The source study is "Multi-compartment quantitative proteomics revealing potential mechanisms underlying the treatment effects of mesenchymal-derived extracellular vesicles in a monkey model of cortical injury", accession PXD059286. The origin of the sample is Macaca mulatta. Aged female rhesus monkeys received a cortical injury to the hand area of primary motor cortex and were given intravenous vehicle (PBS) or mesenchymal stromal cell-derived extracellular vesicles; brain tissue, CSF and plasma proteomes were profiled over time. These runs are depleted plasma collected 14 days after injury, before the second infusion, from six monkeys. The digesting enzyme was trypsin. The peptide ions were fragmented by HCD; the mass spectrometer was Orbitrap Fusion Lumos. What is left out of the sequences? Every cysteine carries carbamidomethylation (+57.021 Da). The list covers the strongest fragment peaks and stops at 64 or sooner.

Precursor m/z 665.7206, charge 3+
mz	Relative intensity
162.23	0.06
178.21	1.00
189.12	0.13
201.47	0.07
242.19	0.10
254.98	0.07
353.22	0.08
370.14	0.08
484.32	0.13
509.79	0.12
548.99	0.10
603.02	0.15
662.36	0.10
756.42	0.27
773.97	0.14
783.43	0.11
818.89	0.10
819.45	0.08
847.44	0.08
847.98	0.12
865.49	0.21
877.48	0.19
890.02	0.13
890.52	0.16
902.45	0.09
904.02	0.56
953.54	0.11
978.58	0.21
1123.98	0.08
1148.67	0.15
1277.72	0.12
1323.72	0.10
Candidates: {"LKLEPHEGLLLRFPYVA": 0.99}
Mods: none
Calculated mass: 1994.1353 Da
Mass error: +2.3 ppm
Matched intensity: 45%
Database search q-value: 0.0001
Fragment assignments: 189.12 y2 | 242.19 b2 | 484.32 b4 | 756.42 y13++ | 773.97 b13++ | 865.49 y7 | 877.48 y15++ | 904.02 b15++ | 953.54 b16++ | 978.58 y8 | 1148.67 y10 | 1277.72 y11